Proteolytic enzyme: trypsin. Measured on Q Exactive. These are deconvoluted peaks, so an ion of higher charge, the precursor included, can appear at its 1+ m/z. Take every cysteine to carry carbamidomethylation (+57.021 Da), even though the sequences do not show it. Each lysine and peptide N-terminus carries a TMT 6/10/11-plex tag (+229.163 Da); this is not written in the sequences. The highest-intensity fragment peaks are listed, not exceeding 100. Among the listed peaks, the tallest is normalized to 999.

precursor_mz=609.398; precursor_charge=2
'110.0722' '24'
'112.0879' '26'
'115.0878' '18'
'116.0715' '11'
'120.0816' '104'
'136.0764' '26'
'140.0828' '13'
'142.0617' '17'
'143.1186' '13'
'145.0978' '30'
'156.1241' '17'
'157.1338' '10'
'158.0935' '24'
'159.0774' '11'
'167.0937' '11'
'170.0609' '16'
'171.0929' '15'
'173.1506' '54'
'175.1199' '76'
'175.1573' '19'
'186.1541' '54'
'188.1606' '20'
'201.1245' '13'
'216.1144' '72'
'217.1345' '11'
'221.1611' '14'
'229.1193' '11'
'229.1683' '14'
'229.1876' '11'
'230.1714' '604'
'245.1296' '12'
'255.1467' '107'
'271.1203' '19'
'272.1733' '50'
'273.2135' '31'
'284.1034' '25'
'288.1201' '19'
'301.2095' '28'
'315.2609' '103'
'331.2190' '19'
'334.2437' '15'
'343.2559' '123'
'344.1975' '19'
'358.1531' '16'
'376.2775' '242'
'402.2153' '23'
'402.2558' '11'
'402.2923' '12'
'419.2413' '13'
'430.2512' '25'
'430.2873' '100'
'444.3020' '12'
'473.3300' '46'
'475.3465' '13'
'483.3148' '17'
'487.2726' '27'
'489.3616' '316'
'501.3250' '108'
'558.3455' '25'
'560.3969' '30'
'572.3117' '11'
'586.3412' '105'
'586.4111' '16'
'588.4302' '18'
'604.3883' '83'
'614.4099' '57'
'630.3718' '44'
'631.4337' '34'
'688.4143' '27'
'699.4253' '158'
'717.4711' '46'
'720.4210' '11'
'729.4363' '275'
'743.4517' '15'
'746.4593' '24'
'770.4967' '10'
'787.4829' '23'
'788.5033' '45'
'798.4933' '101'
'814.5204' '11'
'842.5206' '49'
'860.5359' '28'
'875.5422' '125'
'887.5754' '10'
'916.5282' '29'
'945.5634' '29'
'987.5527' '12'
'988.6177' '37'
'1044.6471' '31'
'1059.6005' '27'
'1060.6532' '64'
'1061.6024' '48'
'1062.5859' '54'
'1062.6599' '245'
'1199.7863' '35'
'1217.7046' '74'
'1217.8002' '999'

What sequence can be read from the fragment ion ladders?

Precursor: m/z 609.398; charge: 2+; neutral mass: 1216.781 Da.

Starting from water plus a proton (19.018), the y series reads from the C-terminus:
y1 376.2775: +357.2597 = K(+229.16)
y2 489.3616: +113.0841 = L/I
y3 604.3883: +115.0267 = D
y4 717.4711: +113.0828 = L/I
y5 788.5033: +71.0322 = A
y6 875.5422: +87.0389 = S
Last y -> MH+ (whole peptide): 342.25 = L/I with the terminal +229.16

Reading the b ions from the N-terminus, with a proton (1.007) as the start:
b1 343.2559: +342.2486 = L/I with the terminal +229.16
b2 430.2873: +87.0314 = S
b3 501.3250: +71.0377 = A
b4 614.4099: +113.0849 = L/I
b5 729.4363: +115.0264 = D
b6 842.5206: +113.0843 = L/I
Delta mass, final b ion to full peptide (MH+ minus water): 357.26 = K(+229.16)

With a calculated mass of 1216.780 Da, LSAIDIK is the matched peptide. Caveat: nothing in these steps tells L from I.

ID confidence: 0.99
Peak assignments: [(230.1714, "tag ion"), (315.2609, "a1"), (343.2559, "b1"), (376.2775, "y1"), (402.2923, "a2"), (430.2873, "b2"), (473.3300, "a3"), (483.3148, "b3-H2O"), (489.3616, "y2"), (501.3250, "b3"), (586.4111, "a4"), (604.3883, "y3"), (614.4099, "b4"), (717.4711, "y4"), (729.4363, "b5"), (770.4967, "y5-H2O"), (788.5033, "y5"), (814.5204, "a6"), (842.5206, "b6"), (875.5422, "y6")]